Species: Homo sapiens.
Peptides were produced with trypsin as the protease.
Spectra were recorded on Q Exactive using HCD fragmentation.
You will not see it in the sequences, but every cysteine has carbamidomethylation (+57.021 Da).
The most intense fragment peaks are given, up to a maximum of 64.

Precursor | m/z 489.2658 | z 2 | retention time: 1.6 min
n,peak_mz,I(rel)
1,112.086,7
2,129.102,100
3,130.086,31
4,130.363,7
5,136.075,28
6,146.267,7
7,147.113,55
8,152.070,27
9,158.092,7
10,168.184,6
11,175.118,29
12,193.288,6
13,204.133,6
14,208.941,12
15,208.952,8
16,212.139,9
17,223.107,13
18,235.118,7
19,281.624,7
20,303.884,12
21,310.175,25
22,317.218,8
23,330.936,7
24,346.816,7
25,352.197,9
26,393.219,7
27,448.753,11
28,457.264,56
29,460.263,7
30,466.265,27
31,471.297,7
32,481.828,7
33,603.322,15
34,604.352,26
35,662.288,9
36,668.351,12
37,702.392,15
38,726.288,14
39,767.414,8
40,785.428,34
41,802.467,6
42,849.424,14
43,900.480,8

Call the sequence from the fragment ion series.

With a charge of 2+, the precursor at m/z 489.2658 amounts to 976.517 Da as a neutral molecule.

Here is the y series, read from the C-terminus and starting from water plus a proton (19.018):
y1 147.113: +128.095 = K
y2 310.175: +163.062 = Y
y ion 466.265: +156.090 = a gap consistent with R, or G + V
y ion 603.322: +137.057 = H
y ion 702.392: +99.070 = V
y ion 849.424: +147.032 = M(+15.99)
What is left from the last y ion to MH+: 128.10 = K

Together the steps give KM[Oxidation]VH<156.090>YK, with each open stretch written as its mass.

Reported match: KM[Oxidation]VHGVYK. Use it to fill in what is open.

- GV: calculated 156.090, observed 156.090
Total: 976.516 Da calculated, 976.517 Da from the precursor.

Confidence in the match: 99%
Fragment ions:
- 129.102: y1-H2O
- 130.086: y1-NH3
- 136.075: Y immonium
- 147.113: y1
- 212.139: b2-CH4SO
- 310.175: y2
- 457.264: precursor-CH4SO++
- 466.265: y4
- 603.322: y5
- 604.352: b6-CH4SO
- 668.351: b6
- 702.392: y6
- 767.414: b7-CH4SO
- 785.428: y7-CH4SO
- 849.424: y7